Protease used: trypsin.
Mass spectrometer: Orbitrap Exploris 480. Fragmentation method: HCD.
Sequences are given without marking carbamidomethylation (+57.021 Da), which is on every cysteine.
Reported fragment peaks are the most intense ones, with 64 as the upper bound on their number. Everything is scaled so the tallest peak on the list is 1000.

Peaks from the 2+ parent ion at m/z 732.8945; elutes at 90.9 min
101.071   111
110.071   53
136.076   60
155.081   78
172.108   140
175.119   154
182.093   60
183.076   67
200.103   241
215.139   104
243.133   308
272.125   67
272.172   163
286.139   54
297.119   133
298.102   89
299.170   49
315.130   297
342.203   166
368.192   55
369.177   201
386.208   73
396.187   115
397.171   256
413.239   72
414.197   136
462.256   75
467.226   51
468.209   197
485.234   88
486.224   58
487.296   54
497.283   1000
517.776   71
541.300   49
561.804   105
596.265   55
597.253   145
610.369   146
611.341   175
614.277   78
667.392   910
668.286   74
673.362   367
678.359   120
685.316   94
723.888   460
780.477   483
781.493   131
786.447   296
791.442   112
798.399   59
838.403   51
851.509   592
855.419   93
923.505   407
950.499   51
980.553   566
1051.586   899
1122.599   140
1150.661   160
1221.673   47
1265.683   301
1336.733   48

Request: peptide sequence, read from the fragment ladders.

Converting the precursor at m/z 732.8945 (2+) to neutral mass gives 1463.774 Da.

Reading the y ions from the C-terminus, with water plus a proton (19.018) as the start:
y1 175.119: +156.101 = R
y2 272.172: +97.053 = P
y4 497.283: +225.111 = a gap, perhaps P + Q
y5 610.369: +113.086 = L/I
y6 667.392: +57.023 = G
y7 780.477: +113.085 = L/I
y8 851.509: +71.032 = A
y9 980.553: +129.044 = E
y10 1051.586: +71.033 = A
y11 1150.661: +99.075 = V
y12 1265.683: +115.022 = D
y13 1336.733: +71.050 = A
MH+ exceeds the last y ion by 128.05, corresponding to Q

b ladder, read from the N-terminal end, beginning with a proton (1.007):
b2 200.103: +199.096 = a gap, perhaps A + Q
b3 315.130: +115.027 = D
b4 414.197: +99.067 = V
b5 485.234: +71.037 = A
b6 614.277: +129.043 = E
b7 685.316: +71.039 = A
b8 798.399: +113.083 = L/I
b9 855.419: +57.020 = G

What the steps support is QADVAEALGL[gap 225.111]PR; they leave the rest open. L is written for L/I.

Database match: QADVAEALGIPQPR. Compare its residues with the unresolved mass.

Gap 225.111 -> PQ (225.111)
Its calculated mass is 1463.773 Da, and the precursor gives 1463.774.

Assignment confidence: confident
Matched peaks: {"a1": 101.071, "a2": 172.108, "y1": 175.119, "b2-H2O": 182.093, "b2-NH3": 183.076, "b2": 200.103, "AEA internal": 272.125, "y2": 272.172, "ADV internal": 286.139, "b3-H2O": 297.119, "b3-NH3": 298.102, "b3": 315.130, "b4-H2O": 396.187, "b4-NH3": 397.171, "b4": 414.197, "b5-H2O": 467.226, "b5-NH3": 468.209, "b5": 485.234, "y4": 497.283, "b6-H2O": 596.265, "b6-NH3": 597.253, "y5": 610.369, "b6": 614.277, "y6": 667.392, "b7-NH3": 668.286, "b7": 685.316, "precursor-H2O²⁺": 723.888, "y7": 780.477, "b8": 798.399, "y8": 851.509, "b9": 855.419, "b10-H2O": 950.499, "y9": 980.553, "y10": 1051.586, "y11": 1150.661, "y12": 1265.683, "y13": 1336.733}